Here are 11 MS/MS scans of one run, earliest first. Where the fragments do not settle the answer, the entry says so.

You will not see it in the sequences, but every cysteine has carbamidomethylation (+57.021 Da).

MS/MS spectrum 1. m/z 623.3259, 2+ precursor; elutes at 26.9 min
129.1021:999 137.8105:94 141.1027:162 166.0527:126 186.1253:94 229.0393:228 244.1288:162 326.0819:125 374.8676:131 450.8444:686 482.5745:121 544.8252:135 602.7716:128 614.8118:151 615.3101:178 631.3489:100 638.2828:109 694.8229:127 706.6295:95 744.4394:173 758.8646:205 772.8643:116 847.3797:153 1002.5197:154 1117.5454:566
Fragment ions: {"b2": 244.1288, "p-NH3²⁺": 614.8118, "p-NH3²⁺ iso1": 615.3101, "y5": 631.3489, "y6": 744.4394, "y8": 1002.5197, "y9": 1117.5454}
Putative IDs:
* KDEEIQQLRS - 90%
Chemical formula: C51H88N16O20 | Share of listed intensity explained: 28% | Backbone bonds with an ion: 4 of 9 | Residues whose order the peaks leave open: Q6-S10

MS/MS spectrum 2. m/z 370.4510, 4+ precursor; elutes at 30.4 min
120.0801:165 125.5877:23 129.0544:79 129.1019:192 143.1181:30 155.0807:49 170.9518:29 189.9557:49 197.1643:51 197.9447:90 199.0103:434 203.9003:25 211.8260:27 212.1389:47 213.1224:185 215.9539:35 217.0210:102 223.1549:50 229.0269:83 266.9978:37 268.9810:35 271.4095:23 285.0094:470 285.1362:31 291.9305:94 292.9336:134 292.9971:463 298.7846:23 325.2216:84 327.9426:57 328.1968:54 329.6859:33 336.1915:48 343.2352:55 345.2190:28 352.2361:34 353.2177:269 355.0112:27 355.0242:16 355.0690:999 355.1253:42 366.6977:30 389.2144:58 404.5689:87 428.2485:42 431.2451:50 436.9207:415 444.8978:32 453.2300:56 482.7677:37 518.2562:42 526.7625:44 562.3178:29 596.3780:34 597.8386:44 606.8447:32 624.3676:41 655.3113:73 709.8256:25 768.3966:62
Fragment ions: {"b2-H2O²⁺": 120.0801, "y3": 389.2144, "y7²⁺": 453.2300, "y4": 518.2562, "y8²⁺": 526.7625, "y5": 655.3113, "y6": 768.3966}
Putative IDs:
* KQGIFHIHEVRD - 90%
Chemical formula: C66H103N21O18 | Share of listed intensity explained: 8% | Backbone bonds with an ion: 6 of 11 | Residues whose order the peaks leave open: K1-I4, V10-D12

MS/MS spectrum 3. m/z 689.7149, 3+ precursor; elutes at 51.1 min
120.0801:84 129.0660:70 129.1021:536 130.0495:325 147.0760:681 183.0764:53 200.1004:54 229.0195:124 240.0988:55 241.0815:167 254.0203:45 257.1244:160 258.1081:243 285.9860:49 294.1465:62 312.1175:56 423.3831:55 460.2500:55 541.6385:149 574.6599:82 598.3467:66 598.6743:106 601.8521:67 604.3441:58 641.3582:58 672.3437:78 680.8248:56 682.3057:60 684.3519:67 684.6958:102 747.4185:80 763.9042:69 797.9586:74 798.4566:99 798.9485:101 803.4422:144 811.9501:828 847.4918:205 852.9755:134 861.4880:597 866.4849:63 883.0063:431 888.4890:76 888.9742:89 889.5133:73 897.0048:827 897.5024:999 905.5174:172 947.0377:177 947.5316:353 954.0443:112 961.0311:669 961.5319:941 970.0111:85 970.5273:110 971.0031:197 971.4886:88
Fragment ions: {"y1-H2O": 129.0660, "y1-NH3": 130.0495, "y1": 147.0760, "int. QA": 200.1004, "y2-H2O": 257.1244, "y2-NH3": 258.1081, "b13²⁺": 747.4185, "b14-NH3²⁺": 803.4422, "b14²⁺": 811.9501, "b15-NH3²⁺": 852.9755, "b15²⁺": 861.4880, "b16-NH3²⁺": 888.4890, "b16²⁺": 897.0048, "b16²⁺ iso1": 897.5024, "b17²⁺": 961.0311, "b17²⁺ iso1": 961.5319, "y17²⁺": 970.0111}
Putative IDs:
* KANEALRLRLQAEEVAQQ - 90%
Chemical formula: C87H151N29O29 | Share of listed intensity explained: 59% | Backbone bonds with an ion: 6 of 17 | Residues whose order the peaks leave open: A2-E13

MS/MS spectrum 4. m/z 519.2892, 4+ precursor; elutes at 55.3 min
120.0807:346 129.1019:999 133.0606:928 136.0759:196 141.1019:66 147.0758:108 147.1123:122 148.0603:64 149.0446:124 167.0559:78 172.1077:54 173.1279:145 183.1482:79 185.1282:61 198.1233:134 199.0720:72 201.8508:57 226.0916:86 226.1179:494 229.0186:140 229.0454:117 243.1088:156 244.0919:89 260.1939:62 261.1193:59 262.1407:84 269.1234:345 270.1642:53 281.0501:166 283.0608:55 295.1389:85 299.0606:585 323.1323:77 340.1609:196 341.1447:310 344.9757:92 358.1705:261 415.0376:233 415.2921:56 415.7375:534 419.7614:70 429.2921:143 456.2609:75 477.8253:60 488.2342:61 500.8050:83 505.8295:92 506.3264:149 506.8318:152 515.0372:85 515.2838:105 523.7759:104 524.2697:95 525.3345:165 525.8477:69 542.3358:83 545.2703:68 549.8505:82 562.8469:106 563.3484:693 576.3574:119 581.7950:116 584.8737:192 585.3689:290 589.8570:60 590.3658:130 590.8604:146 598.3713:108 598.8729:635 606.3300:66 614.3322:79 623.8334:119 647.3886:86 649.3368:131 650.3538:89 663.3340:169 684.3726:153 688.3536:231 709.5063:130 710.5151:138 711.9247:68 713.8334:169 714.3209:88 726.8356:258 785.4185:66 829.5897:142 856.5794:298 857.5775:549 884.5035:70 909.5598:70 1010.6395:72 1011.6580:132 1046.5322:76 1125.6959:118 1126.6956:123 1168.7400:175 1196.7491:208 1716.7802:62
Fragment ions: {"y1-H2O": 129.1019, "y1": 147.1123, "y2": 262.1407, "y7²⁺": 415.7375, "p-NH3⁴⁺": 515.0372, "p-NH3⁴⁺ iso1": 515.2838, "y9²⁺": 523.7759, "y16³⁺": 606.3300, "b11-NH3²⁺": 614.3322, "y11²⁺": 623.8334, "y12²⁺": 688.3536, "y9": 1046.5322}
Putative IDs:
* KEIKTVESITDIRADIDK - 90%
Chemical formula: C89H156N24O32 | Share of listed intensity explained: 16% | Backbone bonds with an ion: 7 of 17 | Residues whose order the peaks leave open: K1-E2, I3-V6, S8-I9, T10-D11, I12-I16

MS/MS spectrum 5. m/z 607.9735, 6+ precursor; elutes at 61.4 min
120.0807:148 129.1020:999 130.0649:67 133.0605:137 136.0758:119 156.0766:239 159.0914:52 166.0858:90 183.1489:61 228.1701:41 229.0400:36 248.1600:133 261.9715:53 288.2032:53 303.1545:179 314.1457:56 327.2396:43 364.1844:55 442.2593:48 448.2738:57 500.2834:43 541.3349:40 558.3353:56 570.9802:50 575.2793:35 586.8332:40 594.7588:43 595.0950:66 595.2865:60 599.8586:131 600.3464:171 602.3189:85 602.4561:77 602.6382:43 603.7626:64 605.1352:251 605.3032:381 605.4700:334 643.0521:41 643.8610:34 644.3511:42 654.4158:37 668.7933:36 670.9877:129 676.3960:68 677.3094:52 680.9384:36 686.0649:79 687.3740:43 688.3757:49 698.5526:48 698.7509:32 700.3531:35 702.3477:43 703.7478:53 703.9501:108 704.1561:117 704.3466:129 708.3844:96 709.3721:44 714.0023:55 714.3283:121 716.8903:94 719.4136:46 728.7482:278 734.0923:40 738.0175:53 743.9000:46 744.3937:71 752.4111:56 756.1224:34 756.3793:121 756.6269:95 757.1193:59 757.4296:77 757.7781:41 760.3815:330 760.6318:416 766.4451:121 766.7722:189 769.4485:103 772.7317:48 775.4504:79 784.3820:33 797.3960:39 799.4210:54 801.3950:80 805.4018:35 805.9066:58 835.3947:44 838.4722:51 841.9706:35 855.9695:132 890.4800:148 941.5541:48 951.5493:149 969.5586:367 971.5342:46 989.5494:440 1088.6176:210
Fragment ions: {"immonium F": 120.0807, "immonium Y": 136.0758, "y1": 156.0766, "immonium W": 159.0914, "y5²⁺": 303.1545, "y3": 314.1457, "b11-NH3²⁺": 586.8332, "p-NH3⁶⁺": 605.1352, "y5": 605.3032, "y19³⁺": 670.9877, "b12²⁺": 688.3757, "b13-NH3²⁺": 708.3844, "y20³⁺": 714.0023, "b13²⁺": 716.8903, "b14-NH3²⁺": 743.9000, "b14²⁺": 752.4111, "y16²⁺": 835.3947}
Putative IDs:
* KGRGLSLSRFSWGAEGQRPGFGYGGRASDYKSAH - 60%
Further peaks fit a co-eluting peptide: KVVDVLDSIKT, charge 2, m/z 608.86; its peaks: b2 228.1701, y2 248.1600, b3 327.2396, y4 448.2738, b5 541.3349, b6 654.4158, b7 769.4485, y7 775.4504, y8 890.4800, b9 969.5586, y9 989.5494, y10 1088.6176

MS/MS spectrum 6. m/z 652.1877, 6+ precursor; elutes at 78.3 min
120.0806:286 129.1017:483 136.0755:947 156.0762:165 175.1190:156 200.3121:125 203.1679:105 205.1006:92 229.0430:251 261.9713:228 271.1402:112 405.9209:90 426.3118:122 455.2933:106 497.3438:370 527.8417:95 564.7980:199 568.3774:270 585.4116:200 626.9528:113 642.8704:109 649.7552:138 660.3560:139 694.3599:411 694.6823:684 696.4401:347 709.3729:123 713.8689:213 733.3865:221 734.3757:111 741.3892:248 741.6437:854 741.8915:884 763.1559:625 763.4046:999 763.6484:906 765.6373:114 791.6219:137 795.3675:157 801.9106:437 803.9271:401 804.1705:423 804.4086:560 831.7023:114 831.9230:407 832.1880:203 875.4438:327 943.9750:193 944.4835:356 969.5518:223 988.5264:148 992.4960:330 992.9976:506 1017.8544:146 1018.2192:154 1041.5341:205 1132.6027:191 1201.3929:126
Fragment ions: {"immonium F": 120.0806, "immonium Y": 136.0755, "y1": 175.1190, "int. AAQ": 271.1402, "b4": 426.3118, "b5": 497.3438, "b6": 568.3774, "y17³⁺": 694.3599, "b7": 696.4401, "y12²⁺": 733.3865, "y13²⁺": 801.9106, "y14²⁺": 875.4438, "y15²⁺": 943.9750, "y15²⁺ iso1": 944.4835, "y16²⁺": 992.4960, "y16²⁺ iso1": 992.9976}
Putative IDs:
* KALIAAQYSGAQVRVLSAPPHFHFGQTNRTPEFLR - 90%
Chemical formula: C178H275N53O47 | Share of listed intensity explained: 31% | Backbone bonds with an ion: 11 of 34 | Residues whose order the peaks leave open: K1-I4, Y8-A18, F24-L34

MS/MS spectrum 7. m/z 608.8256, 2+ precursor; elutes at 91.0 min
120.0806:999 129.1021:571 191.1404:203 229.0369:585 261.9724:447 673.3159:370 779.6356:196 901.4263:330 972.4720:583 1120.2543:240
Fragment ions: {"b6": 673.3159, "b8": 901.4263, "b9": 972.4720}
Putative IDs:
* KCGPMVLDALI - 90%
Chemical formula: C53H93N13O15S2 | Share of listed intensity explained: 28% | Backbone bonds with an ion: 3 of 10 | Residues whose order the peaks leave open: K1-V6, L7-D8

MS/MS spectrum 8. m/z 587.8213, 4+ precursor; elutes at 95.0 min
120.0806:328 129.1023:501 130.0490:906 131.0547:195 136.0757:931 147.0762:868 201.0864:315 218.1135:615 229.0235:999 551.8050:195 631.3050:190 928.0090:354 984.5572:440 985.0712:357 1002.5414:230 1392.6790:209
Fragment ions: {"immonium F": 120.0806, "b2²⁺": 129.1023, "y1-NH3": 130.0490, "immonium Y": 136.0757, "y1": 147.0762, "y2-NH3": 201.0864, "y2": 218.1135, "b16²⁺": 928.0090, "b17²⁺": 984.5572}
Putative IDs:
* KKEPELFQTVAEGLRQLYAQ - 90%
Chemical formula: C106H170N28O32 | Share of listed intensity explained: 69% | Backbone bonds with an ion: 5 of 19 | Residues whose order the peaks leave open: E3-Q16

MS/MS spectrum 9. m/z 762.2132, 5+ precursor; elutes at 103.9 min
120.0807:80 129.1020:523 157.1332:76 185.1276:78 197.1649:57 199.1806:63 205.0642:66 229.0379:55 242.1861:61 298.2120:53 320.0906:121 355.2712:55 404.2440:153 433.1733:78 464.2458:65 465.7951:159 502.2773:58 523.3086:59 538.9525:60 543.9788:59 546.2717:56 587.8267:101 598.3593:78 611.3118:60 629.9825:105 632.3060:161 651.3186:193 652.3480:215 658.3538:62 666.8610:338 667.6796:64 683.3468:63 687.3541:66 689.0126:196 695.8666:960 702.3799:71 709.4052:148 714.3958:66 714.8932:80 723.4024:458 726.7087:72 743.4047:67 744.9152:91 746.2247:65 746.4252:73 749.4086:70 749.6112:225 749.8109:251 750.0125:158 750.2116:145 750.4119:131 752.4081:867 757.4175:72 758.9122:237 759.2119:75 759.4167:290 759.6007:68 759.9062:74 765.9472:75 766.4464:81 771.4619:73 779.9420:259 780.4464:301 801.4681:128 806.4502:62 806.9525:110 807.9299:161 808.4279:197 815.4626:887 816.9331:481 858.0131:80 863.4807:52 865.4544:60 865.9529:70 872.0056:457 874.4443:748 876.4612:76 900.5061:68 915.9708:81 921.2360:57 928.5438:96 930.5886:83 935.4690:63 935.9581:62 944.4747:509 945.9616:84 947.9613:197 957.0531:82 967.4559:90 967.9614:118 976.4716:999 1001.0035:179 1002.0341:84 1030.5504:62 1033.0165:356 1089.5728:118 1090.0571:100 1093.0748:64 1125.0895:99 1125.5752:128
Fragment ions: {"int. IA-CO": 157.1332, "int. IA": 185.1276, "int. GM(+15.99)": 205.0642, "b2": 242.1861, "int. IIA": 298.2120, "int. GM(+15.99)D": 320.0906, "b3": 355.2712, "int. LGM(+15.99)D": 433.1733, "y12³⁺": 464.2458, "y8²⁺": 465.7951, "y9²⁺": 523.3086, "b14³⁺": 543.9788, "y10²⁺": 587.8267, "b5": 598.3593, "y16³⁺": 632.3060, "y17³⁺": 651.3186, "y11²⁺": 652.3480, "b11-NH3²⁺": 658.3538, "b11²⁺": 666.8610, "y12-NH3²⁺": 687.3541, "y18³⁺": 689.0126, "y12²⁺": 695.8666, "b12-H2O²⁺": 714.3958, "b12-NH3²⁺": 714.8932, "b12²⁺": 723.4024, "y19³⁺": 726.7087, "b6-H2O": 743.4047, "p-CH4SO⁵⁺": 749.4086, "p-CH4SO⁵⁺ iso1": 749.6112, "p-CH4SO⁵⁺ iso2": 749.8109, "p-CH4SO⁵⁺ iso3": 750.0125, "y13²⁺": 752.4081, "b13²⁺": 779.9420, "b13²⁺ iso1": 780.4464, "b14-NH3²⁺": 806.9525, "y14-H2O²⁺": 807.9299, "y14-NH3²⁺": 808.4279, "b14²⁺": 815.4626, "y14²⁺": 816.9331, "b15-NH3²⁺": 863.4807, "b15²⁺": 872.0056, "y15²⁺": 874.4443, "b16²⁺": 928.5438, "y8": 930.5886, "y17-CH4SO²⁺": 944.4747, "y16²⁺": 947.9613, "b17²⁺": 957.0531, "y17-H2O²⁺": 967.4559, "y17-NH3²⁺": 967.9614, "y17²⁺": 976.4716, "y18²⁺": 1033.0165, "y20-CH4SO²⁺": 1093.0748, "y20²⁺": 1125.0895}
Putative IDs:
* KILQDYKSLQDIIAILGM(+15.99)DELSEEDKLTVSRAR - 90%
Chemical formula: C165H280N44O56S | Share of listed intensity explained: 72% | Backbone bonds with an ion: 18 of 32 | Residues whose order the peaks leave open: K1-I2, Q4-D5, Y6-D11, K26-R33

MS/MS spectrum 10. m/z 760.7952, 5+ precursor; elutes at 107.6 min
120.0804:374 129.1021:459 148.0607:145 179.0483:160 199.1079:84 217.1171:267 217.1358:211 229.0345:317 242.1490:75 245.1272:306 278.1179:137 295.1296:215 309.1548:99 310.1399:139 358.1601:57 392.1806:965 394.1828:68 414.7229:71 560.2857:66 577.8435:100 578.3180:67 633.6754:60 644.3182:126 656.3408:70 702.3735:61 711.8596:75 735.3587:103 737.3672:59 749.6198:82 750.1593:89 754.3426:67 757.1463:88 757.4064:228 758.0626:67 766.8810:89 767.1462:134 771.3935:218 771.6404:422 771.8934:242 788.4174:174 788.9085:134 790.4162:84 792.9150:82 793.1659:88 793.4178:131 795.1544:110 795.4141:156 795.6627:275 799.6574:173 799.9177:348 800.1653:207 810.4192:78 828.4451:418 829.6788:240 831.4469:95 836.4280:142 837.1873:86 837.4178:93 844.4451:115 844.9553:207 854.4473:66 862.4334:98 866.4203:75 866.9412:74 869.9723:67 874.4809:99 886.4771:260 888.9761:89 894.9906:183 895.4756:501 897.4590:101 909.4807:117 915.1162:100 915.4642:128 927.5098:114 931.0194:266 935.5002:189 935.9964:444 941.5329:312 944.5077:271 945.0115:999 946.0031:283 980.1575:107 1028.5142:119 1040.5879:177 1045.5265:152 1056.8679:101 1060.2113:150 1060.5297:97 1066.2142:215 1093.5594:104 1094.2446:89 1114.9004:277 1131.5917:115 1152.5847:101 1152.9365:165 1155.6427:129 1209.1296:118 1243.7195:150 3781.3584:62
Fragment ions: {"immonium F": 120.0804, "b2-NH3": 199.1079, "y2": 217.1171, "b8²⁺": 414.7229, "b11²⁺": 578.3180, "b6": 644.3182, "b7": 757.4064, "y7-NH3": 788.4174, "b8": 828.4451, "y8-H2O": 844.4451, "b9": 941.5329, "b26³⁺": 980.1575, "b10": 1040.5879, "b30³⁺": 1114.9004, "y20²⁺": 1152.5847, "b11": 1155.6427}
Putative IDs:
* KSLADELALVDVLEDKLKGEMM(+15.99)DLQHGSLFLQTP - 45%
* KSLADELALVDVLEDKLKGEM(+15.99)MDLQHGSLFLQTP - 45%
Localization is not certain.

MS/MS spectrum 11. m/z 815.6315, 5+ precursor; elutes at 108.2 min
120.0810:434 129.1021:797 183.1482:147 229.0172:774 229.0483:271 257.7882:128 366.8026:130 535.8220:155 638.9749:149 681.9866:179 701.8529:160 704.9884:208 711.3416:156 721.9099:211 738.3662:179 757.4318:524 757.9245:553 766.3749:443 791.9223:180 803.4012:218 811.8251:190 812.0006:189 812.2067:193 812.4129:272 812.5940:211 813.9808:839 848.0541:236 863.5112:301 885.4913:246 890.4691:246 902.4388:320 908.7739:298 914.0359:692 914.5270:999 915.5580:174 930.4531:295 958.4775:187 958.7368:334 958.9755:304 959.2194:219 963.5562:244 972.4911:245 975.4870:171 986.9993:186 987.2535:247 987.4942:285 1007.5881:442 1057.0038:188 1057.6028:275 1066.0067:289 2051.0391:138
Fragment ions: {"y1-H2O": 129.1021, "b12²⁺": 701.8529, "y13²⁺": 721.9099, "y14²⁺": 757.4318, "b13²⁺": 766.3749, "y15²⁺": 813.9808, "y16²⁺": 863.5112, "y17²⁺": 914.0359, "b17²⁺": 930.4531, "y18²⁺": 963.5562, "y20²⁺": 1057.6028, "b20-H2O²⁺": 1066.0067}
Putative IDs:
* KVLVDM(+15.99)SRVQDDEVGDGTTSVTVLAAELLREAESLIAK - 90%
Chemical formula: C173H297N47O63S | Share of listed intensity explained: 33% | Backbone bonds with an ion: 10 of 37 | Residues whose order the peaks leave open: K1-D12, V14-G17, T19-S20, A26-K38

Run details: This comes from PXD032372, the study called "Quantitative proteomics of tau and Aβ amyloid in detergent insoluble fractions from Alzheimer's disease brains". Organism(s): Homo sapiens. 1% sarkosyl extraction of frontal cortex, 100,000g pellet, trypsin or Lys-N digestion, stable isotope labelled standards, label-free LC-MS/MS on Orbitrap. Experimental condition: material: frontal cortex; clinical group: Alzheimer's disease. Peptides were generated by digestion with Lys-N. Fragmentation was carried out by HCD, with Orbitrap Eclipse as the instrument.